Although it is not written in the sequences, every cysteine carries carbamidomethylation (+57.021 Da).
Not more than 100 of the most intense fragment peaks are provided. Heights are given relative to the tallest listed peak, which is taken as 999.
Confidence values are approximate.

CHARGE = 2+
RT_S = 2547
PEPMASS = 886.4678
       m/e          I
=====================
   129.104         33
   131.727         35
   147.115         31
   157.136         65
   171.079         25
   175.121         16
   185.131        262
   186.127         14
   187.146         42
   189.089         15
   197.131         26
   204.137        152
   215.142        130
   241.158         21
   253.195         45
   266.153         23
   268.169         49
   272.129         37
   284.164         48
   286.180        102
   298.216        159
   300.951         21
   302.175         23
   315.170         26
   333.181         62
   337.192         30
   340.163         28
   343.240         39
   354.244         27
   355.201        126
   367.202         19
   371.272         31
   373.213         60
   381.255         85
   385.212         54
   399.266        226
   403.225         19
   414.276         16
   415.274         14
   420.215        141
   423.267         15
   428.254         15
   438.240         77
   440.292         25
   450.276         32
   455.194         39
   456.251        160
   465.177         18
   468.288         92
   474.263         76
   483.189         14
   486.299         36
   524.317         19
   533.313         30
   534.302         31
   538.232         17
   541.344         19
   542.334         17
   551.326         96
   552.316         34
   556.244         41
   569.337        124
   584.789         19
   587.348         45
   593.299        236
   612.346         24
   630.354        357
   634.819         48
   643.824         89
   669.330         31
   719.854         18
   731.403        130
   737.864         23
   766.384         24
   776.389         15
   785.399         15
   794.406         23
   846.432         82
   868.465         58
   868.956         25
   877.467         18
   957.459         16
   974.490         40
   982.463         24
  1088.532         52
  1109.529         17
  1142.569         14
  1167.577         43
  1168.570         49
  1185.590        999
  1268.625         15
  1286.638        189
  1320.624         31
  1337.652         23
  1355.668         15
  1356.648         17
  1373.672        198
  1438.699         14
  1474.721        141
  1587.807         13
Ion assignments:
m/z 147.115: y1 +K
m/z 204.137: y2 +G
m/z 333.181: y3 +E
m/z 420.215: y4 +S
m/z 630.354: y6 +PL
m/z 731.403: y7 +T
m/z 846.432: y8 +D
m/z 974.490: y9 +Q
m/z 1088.532: y10 +N
m/z 1185.590: y11 +P
m/z 593.299: y11++
m/z 1286.638: y12 +T
m/z 643.824: y12++
m/z 1373.672: y13 +S
m/z 1474.721: y14 +T
m/z 737.864: y14++
m/z 1587.807: y15 +I
m/z 794.406: y15++
m/z 185.131: b2 +LA
m/z 298.216: b3 +I
m/z 399.266: b4 +T
m/z 486.299: b5 +S
m/z 587.348: b6 +T
m/z 129.104: y1-H2O
m/z 186.127: y2-H2O
m/z 315.170: y3-H2O
m/z 612.346: y6-H2O
m/z 957.459: y9-NH3
m/z 1167.577: y11-H2O
m/z 1168.570: y11-NH3
m/z 584.789: y11-NH3++
m/z 1268.625: y12-H2O
m/z 634.819: y12-H2O++
m/z 1355.668: y13-H2O
m/z 1356.648: y13-NH3
m/z 785.399: y15-H2O++
m/z 381.255: b4-H2O
m/z 468.288: b5-H2O
m/z 569.337: b6-H2O
m/z 157.136: a2
m/z 371.272: a4
m/z 877.467: precursor-H2O++
m/z 171.079: int(TS-H2O)
m/z 187.146: int(IT-CO)
m/z 189.089: int(TS)
m/z 197.131: int(IT-H2O)
m/z 215.142: int(IT)
m/z 268.169: int(AIT-H2O)
m/z 284.164: int(ITS-H2O)
m/z 286.180: int(AIT)
m/z 302.175: int(ITS)
m/z 373.213: int(AITS)
m/z 403.225: int(ITST)
m/z 455.194: int(PNQD)
m/z 556.244: int(PNQDT)
Best candidate: LAITSTPNQDTPLSEGK
Certainty: very strong
Mods: none
Formula: C75H126N20O29
Error: +11.9 ppm
Share of listed intensity explained: 77%
Backbone bonds with an ion: 14 of 16
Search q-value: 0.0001

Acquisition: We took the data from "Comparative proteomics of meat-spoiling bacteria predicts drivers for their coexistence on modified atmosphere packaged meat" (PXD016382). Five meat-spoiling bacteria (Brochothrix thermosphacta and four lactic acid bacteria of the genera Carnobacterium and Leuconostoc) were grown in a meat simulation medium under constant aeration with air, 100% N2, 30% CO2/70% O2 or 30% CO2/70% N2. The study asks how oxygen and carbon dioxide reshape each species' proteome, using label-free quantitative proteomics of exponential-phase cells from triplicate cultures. Experimental condition: material: bacterial cells; medium: meat simulation medium; time: exponential growth phase. Digested with trypsin. Precursors were fragmented using HCD; instrument: Q Exactive HF-X.